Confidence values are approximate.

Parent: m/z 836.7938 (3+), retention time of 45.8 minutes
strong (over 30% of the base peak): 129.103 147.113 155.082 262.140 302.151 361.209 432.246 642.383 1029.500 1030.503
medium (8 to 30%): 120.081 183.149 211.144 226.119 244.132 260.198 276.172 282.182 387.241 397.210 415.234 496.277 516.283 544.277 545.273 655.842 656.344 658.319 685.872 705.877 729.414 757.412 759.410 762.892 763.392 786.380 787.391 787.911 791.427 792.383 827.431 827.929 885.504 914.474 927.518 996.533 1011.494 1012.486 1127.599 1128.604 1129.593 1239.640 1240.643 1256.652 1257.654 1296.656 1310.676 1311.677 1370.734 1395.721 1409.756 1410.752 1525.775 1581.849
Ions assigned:
147.113 → y1 +K
260.198 → y2 +I
729.414 → y7
1370.734 → y13
685.872 → y13++
1581.849 → y15 +PN
791.427 → y15++
927.518 → b9
129.103 → y1-H2O
211.144 → b2-NH3
397.210 → b4-NH3
496.277 → b5-NH3
Rank 1: VKGEVDVSLPNVEGDLKGPSLDIK - low, 60%; or anything else - low, 40%

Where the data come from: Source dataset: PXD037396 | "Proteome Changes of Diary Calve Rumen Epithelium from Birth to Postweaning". Taxon: Bos taurus. Experimental condition: strain: Holstein; material: rumen epithelium. Proteins were proteolysed with trypsin. Peptides were fragmented with HCD and the spectra were recorded on Q Exactive HF.